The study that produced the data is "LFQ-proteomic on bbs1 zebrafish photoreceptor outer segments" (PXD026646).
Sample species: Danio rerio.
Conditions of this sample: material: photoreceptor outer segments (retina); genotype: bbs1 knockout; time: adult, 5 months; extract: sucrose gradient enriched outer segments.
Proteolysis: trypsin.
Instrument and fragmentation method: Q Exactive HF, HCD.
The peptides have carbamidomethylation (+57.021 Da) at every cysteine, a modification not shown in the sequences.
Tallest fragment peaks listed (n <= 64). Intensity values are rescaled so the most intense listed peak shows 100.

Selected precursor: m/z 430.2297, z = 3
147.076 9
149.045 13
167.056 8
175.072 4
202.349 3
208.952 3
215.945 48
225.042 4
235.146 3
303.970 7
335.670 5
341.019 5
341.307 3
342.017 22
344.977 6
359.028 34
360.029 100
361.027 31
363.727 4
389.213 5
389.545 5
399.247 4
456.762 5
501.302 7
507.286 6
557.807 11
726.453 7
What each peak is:
y5	501.302
y7 +PK	726.453
y7^2+	363.727
y8^2+ +A	399.247
y9^2+ +D	456.762
y10^2+ +T	507.286
y11^2+ +T	557.807
b2 +SS	175.072
a2	147.076
Interpretation: SSTTDAPKPSVAK 99%
Explained intensity: 16%
Bond coverage: 6 of 12
Order not fixed by the main ion series: P7-K8, P9-K13